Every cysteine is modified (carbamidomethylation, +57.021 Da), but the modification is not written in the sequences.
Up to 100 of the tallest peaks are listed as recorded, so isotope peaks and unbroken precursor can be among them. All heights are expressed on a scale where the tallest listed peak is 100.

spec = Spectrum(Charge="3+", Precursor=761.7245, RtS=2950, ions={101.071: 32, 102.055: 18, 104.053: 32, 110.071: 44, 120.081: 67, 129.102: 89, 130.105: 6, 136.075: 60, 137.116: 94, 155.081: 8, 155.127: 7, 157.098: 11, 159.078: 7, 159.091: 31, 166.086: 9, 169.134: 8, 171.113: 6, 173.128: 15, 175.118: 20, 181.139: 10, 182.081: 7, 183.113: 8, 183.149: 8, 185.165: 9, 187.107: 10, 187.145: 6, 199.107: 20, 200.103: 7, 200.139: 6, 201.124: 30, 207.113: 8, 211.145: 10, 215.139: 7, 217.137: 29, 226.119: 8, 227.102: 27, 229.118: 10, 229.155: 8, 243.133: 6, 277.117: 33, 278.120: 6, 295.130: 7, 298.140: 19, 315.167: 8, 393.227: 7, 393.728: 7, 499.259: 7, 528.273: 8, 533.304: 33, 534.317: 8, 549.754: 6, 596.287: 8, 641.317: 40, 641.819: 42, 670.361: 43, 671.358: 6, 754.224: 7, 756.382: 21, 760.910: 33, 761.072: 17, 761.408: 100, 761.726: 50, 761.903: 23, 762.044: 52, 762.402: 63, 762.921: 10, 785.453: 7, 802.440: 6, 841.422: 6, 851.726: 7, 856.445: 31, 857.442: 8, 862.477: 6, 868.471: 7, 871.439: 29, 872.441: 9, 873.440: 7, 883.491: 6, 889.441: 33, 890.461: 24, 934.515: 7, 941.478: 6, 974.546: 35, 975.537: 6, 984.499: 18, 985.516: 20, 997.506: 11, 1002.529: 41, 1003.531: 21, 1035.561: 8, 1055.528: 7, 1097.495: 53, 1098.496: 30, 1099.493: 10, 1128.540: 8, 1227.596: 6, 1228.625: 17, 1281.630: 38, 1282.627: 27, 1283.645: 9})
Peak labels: 175.118 is y1 | 533.304 is y5 | 670.361 is y6 | 856.445 is y7 | 984.499 is y8 | 1055.528 is y9 | 528.273 is y9^2 | 1281.630 is y11 | 641.317 is y11^2 | 159.078 is b2 | 889.441 is b8 | 1002.529 is b9 | 1228.625 is b11 | 871.439 is b8-H2O | 985.516 is b9-NH3 | 641.819 is b12-NH3^2 | 974.546 is a9 | 761.726 is parent^3 | 298.140 is internal PEA | 101.071 is Imm-Q | 102.055 is Imm-E | 110.071 is Imm-H | 159.091 is Imm-W | 671.358 is y6 M+1 | 857.442 is y7 M+1 | 872.441 is b8-H2O M+1 | 873.440 is b8-H2O M+2 | 1003.531 is b9 M+1 | 1282.627 is y11 M+1
Putative peptide: SARWLSTSIPEAQWHSSLAR
Certainty: almost certain, 99%
Other contenders: none found
Modified residues: none | Chemical formula: C101H155N31O30 | Calculated mass: 2282.1556 Da | Mass error: -1.7 ppm | Matched intensity: 36% | Bonds covered: 9 of 19 | Protein: Fatty acid synthase (FASN, P49327)

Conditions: Organism of origin: Homo sapiens. Recorded for this sample: material: cell lysate; method: SILAC, Q Exactive; silac pair: MCF-10A vs MCF-7. Proteolysis: trypsin. Note that fragmentation was by HCD.